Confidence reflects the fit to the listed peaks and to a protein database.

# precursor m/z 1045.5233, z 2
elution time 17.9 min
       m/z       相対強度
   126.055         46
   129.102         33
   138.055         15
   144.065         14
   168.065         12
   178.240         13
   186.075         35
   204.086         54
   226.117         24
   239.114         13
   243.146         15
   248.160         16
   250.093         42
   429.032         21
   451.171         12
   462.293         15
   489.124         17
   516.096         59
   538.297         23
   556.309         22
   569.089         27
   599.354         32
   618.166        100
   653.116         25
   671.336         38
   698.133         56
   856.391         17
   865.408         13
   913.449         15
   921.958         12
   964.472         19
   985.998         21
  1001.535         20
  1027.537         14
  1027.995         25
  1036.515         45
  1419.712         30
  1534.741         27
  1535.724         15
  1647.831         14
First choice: EANKLDGNGNGNGHIHTIKT (90%)
Modified residues: none
Bonds covered: 8 of 19
Neutral mass: 2089.032 Da
Residues the ladder does not order: E1-K4, G7-I15
Matched peaks: 248.16: y_2, 462.29: y_4, 538.30: b_5-H2O, 556.31: b_5, 599.35: y_5, 671.34: b_6, 865.41: b_17++, 921.96: b_18++, 986.00: b_19++, 1036.52: precursor-H2O++, 1419.71: y_14, 1534.74: y_15, 1647.83: y_16

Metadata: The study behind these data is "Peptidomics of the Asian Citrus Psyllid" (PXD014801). The sample was obtained from Diaphorina citri. Peptides extracted with phenol, chloroform/methanol or TCA/acetone methods, separated by centrifugal ultrafiltration, desalted, and analysed by high-resolution LC-MS/MS on an Orbitrap Fusion Lumos. Enzyme field: none; sample not digested. Acquired on Orbitrap Fusion Lumos.